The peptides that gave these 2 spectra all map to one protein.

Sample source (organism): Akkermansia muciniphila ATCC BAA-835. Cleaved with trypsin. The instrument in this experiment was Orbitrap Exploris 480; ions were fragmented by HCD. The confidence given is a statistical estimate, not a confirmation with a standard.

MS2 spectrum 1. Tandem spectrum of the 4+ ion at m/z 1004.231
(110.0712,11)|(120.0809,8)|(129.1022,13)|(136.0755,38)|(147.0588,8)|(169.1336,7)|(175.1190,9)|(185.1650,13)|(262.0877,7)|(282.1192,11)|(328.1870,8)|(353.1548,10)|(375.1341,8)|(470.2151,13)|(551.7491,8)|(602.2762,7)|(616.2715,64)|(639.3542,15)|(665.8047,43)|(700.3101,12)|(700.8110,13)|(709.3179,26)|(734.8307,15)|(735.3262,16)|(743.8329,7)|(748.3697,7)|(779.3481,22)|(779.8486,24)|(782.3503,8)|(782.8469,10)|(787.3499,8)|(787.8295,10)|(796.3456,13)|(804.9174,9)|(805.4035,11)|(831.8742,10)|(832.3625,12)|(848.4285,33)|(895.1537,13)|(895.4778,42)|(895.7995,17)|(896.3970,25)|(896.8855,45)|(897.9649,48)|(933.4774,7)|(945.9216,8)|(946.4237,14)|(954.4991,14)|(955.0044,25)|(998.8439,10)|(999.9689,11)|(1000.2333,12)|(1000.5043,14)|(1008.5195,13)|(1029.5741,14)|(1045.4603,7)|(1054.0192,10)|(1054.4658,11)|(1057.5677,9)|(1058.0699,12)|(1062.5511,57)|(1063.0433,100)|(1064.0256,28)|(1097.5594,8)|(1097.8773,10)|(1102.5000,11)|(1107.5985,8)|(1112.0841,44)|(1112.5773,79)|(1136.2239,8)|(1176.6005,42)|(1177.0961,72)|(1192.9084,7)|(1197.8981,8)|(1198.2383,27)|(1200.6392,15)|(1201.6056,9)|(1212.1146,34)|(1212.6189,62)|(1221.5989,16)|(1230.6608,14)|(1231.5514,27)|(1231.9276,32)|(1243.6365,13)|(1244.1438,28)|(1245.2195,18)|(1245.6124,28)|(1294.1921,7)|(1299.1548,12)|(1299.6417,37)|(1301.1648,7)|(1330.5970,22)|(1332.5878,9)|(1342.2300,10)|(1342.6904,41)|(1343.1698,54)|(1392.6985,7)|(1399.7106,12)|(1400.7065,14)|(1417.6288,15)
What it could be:
1. GSHASLRDDYEVSC[+71.0371]AEVDTLVSLCDRIPSASSIYGAR (prob. 90%)
Peaks accounted for: 1063.0433 [y20 2+ iso1], 1112.5773 [y21 2+ iso1], 1177.0961 [y22 2+ iso1], 616.2715 [b11 2+], 1212.6189 [y23 2+ iso1], 1062.5511 [y20 2+], 897.9649 [y17 2+], 1112.0841 [y21 2+], 665.8047 [b12 2+], 1176.6005 [y22 2+], 136.0755 [imm. Y], 1212.1146 [y23 2+], 848.4285 [y16 2+], 1231.5514 [b11], 709.3179 [b13 2+], 955.0044 [y18 2+ iso1], 896.3970 [b16 2+], 1330.5970 [b12], 639.3542 [y12 2+], 1417.6288 [b13], 946.4237 [b17 2+ iso1], 954.4991 [y18 2+], 1008.5195 [y10], 470.2151 [b9 2+], 700.8110 [b13-NH3 2+], 796.3456 [b14 2+], 700.3101 [b13-H2O 2+], 1299.1548 [y24 2+], 282.1192 [b3], 1102.5000 [b10], 110.0712 [imm. H], 999.9689 [precursor-NH3 4+], 787.8295 [b14-NH3 2+], 353.1548 [b4], 831.8742 [b15 2+], 1054.0192 [y20-NH3 2+], 804.9174 [y15 2+], 175.1190 [y1], 551.7491 [b10 2+], 945.9216 [b17 2+], 375.1341 [int(C[+71.0371]AE)], 787.3499 [b14-H2O 2+], 1392.6985 [y13], 748.3697 [y14 2+], 1045.4603 [b19-NH3 2+]

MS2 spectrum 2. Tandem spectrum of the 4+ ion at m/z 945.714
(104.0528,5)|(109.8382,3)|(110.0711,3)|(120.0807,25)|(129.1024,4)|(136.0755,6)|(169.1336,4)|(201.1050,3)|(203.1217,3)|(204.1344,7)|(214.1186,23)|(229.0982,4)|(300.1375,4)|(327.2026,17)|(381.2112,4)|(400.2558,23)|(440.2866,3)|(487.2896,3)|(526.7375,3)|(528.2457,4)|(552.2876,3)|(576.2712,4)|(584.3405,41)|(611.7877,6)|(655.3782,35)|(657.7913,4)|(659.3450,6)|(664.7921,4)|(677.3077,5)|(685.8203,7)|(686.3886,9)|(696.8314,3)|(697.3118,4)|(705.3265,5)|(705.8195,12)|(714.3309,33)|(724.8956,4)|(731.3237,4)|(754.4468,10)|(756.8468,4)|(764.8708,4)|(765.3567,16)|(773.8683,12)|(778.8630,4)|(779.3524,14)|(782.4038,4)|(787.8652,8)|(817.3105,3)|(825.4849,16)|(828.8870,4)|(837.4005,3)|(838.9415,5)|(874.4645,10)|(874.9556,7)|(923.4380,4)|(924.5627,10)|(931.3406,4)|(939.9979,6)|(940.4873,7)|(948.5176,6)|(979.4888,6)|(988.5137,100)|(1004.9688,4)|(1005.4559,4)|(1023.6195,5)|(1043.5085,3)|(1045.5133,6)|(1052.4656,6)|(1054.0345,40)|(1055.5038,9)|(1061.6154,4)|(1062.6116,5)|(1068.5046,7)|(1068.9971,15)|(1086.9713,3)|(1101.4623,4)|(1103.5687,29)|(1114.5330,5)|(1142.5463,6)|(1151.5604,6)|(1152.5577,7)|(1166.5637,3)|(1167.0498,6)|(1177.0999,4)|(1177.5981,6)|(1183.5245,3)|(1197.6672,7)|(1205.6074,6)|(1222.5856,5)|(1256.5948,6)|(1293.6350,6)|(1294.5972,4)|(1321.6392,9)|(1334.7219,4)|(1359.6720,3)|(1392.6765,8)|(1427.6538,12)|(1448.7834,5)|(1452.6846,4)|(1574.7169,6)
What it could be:
1. VNLIGEHTDYNNGFVMPMALDNHC[+71.0371]VVAVAPSPVGK (prob. 90%)
Peaks accounted for: 988.5137 [y19 2+], 584.3405 [y6], 1054.0345 [y20 2+], 655.3782 [y7], 714.3309 [b13 2+], 1103.5687 [y21 2+], 120.0807 [imm. F], 214.1186 [b2], 400.2558 [y4], 327.2026 [b3], 825.4849 [y9], 779.3524 [b14-NH3 2+], 705.8195 [b13-NH3 2+], 1427.6538 [b13], 754.4468 [y8], 874.4645 [y17 2+], 924.5627 [y10], 787.8652 [b14 2+], 1392.6765 [y26-NH3 2+], 204.1344 [y2], 1197.6672 [y12], 685.8203 [b12 2+], 659.3450 [y19 3+], 1256.5948 [b11], 979.4888 [b9], 1142.5463 [b10], 136.0755 [imm. Y], 1574.7169 [b14], 1177.5981 [y22 2+ iso1], 1045.5133 [y20-NH3 2+], 1205.6074 [y23 2+], 1023.6195 [y11], 838.9415 [y16 2+], 104.0528 [imm. M], 677.3077 [b12-NH3 2+], 705.3265 [b13-H2O 2+], 1448.7834 [y14], 300.1375 [int(PMA)], 724.8956 [y14 2+], 528.2457 [int(PMALD)], 1334.7219 [y13], 778.8630 [b14-H2O 2+], 1177.0999 [y22 2+], 782.4038 [y15 2+], 381.2112 [int(PSPV)], 828.8870 [b15-NH3 2+], 129.1024 [y1-H2O], 487.2896 [y5], 837.4005 [b15 2+], 440.2866 [b4], 110.0711 [imm. H]

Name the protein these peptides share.
Galactokinase (Amuc_0969, B2UQR6).

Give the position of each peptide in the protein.
VNLIGEHTDYNNGFVMPMALDNHCVVAVAPSPVGK (35-69), GSHASLRDDYEVSCAEVDTLVSLCDRIPSASSIYGAR (301-337).

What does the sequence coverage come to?
18% coverage, from 72 of 392 residues.